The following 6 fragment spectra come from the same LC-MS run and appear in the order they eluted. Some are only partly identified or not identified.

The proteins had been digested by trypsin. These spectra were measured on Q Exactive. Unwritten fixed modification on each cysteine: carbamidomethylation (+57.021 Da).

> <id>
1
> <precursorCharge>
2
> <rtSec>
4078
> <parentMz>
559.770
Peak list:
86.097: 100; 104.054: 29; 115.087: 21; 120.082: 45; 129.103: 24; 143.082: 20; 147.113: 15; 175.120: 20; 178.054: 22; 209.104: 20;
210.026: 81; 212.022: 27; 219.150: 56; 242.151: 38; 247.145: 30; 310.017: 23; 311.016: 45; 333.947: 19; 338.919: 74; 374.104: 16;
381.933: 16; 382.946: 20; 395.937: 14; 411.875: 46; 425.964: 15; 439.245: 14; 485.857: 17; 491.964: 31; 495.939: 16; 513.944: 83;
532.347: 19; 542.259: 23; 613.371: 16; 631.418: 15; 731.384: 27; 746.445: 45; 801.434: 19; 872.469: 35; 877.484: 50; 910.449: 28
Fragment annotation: 175.120 [y1] | 731.384 [y6] | 143.082 [b2] | 115.087 [a2] | 86.097 [immonium L/I]
Match: AADEGAEIWR via the M+1 peak
Match probability: 40%

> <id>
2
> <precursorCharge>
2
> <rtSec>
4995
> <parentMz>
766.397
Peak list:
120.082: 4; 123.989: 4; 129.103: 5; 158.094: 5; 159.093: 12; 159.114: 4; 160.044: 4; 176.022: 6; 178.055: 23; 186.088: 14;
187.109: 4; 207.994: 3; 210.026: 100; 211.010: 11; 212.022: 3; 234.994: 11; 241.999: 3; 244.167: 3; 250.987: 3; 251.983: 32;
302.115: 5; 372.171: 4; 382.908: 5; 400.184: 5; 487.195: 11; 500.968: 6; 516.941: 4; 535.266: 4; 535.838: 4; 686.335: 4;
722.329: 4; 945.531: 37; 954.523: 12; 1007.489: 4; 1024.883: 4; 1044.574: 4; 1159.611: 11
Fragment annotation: 945.531 [y8] | 1044.574 [y9] | 1159.611 [y10] | 186.088 [b2] | 372.171 [b3] | 487.195 [b4] | 129.103 [y1-H2O] | 158.094 [a2] | 159.093 [immonium W]
Match: NAWDVPELTEKTK via the M+1 peak
Match probability: 65%

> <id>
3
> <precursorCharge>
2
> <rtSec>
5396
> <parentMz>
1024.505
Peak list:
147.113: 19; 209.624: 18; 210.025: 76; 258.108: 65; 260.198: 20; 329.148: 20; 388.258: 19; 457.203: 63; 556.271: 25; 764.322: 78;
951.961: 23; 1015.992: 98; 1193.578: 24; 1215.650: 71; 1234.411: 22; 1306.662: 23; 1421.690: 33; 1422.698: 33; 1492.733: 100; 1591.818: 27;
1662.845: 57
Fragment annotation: 147.113 [y1] | 260.198 [y2] | 388.258 [y3] | 1193.578 [y12] | 1306.662 [y13] | 1421.690 [y14] | 1492.733 [y15] | 1591.818 [y16] | 1662.845 [y17] | 258.108 [b3] | 457.203 [b5] | 556.271 [b6] | 951.961 [y19-NH3^2+] | 1015.992 [precursor-NH3^2+] | 329.148 [AEQ internal] | 1422.698 [y14 iso1]
Match: GAEQAVADINAAGGINGEQIK and a sodium ion in place of a proton (+21.982 Da), position not fixed by the fragments
Match probability: 90%

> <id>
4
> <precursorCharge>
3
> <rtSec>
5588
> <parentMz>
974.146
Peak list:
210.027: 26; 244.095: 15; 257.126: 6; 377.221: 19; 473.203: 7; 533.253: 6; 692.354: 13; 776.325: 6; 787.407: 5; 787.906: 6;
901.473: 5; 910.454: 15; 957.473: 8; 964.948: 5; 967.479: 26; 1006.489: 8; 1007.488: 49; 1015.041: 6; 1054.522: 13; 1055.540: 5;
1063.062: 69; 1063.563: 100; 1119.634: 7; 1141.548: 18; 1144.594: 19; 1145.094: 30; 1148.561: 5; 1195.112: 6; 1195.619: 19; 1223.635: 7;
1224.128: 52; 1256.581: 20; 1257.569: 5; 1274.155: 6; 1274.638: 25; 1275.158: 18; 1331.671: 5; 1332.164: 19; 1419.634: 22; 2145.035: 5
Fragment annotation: 533.253 [y4] | 1006.489 [y8] | 1148.561 [y10] | 787.407 [y14^2+] | 901.473 [y16^2+] | 1015.041 [y18^2+] | 1063.563 [y19^2+] | 1145.094 [y20^2+] | 1195.619 [y21^2+] | 1224.128 [y22^2+] | 1274.638 [y23^2+] | 1332.164 [y24^2+] | 257.126 [b3] | 473.203 [b5] | 957.473 [b19^2+] | 1054.522 [y19-H2O^2+] | 776.325 [b8-H2O] | 244.095 [QD internal] | 787.906 [y14^2+ iso1] | 1007.488 [y8 iso1]
Match: GAQDTGTYPNLN(deam)IRPTAAAPQFTEEQK via the M+1 peak
Match probability: 65%
Lower-ranked matches: GAQDTGTYPN(deam)LNIRPTAAAPQFTEEQK via the M+1 peak (20%); GAQDTGTYPNLNIRPTAAAPQFTEEQK via the M+2 peak (5%)
The 1 Da shift has two readings: isotope or deamidation.

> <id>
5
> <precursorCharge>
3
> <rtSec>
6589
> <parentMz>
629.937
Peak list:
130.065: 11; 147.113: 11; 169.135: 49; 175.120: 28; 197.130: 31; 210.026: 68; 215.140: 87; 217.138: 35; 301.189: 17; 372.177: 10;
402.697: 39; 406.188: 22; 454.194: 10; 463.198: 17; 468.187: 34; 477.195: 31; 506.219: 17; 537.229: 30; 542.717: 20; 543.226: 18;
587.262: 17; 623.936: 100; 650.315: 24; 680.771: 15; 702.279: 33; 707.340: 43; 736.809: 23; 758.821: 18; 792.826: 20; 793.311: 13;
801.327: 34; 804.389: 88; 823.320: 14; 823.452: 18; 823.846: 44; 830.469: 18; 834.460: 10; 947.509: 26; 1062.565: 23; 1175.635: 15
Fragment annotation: 175.120 [y1] | 406.188 [y3] | 537.229 [y4] | 650.315 [y5] | 707.340 [y6] | 804.389 [y7] | 402.697 [y7^2+] | 702.279 [y12^2+] | 758.821 [y13^2+] | 506.219 [y13^3+] | 372.177 [b3] | 215.140 [a2] | 623.936 [precursor-H2O^3+]
Match: EIEIAETEMPGLMACR with a calcium ion in place of two protons (+37.947 Da) (unlocalised)
Match probability: 90%

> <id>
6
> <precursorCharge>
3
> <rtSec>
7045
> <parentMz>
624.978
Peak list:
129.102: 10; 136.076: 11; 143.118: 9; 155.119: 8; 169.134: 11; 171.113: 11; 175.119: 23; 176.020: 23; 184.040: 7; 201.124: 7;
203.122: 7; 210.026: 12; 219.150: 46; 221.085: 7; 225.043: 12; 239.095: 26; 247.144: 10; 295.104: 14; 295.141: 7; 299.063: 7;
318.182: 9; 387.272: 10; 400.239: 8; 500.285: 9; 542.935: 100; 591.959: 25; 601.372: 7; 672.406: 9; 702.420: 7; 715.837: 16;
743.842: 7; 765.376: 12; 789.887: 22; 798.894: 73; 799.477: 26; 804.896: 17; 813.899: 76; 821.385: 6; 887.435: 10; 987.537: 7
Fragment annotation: 175.119 [y1] | 387.272 [y3] | 672.406 [y6] | 715.837 [y12^2+] | 765.376 [y13^2+] | 813.899 [y14^2+] | 542.935 [y14^3+] | 887.435 [y15^2+] | 591.959 [y15^3+] | 247.144 [b2] | 821.385 [y7-H2O] | 804.896 [y14-H2O^2+] | 219.150 [a2] | 136.076 [immonium Y]
Match: VFPVYSPMIEGVEIVR and a calcium ion in place of two protons (+37.947 Da), position not fixed by the fragments
Match probability: 40%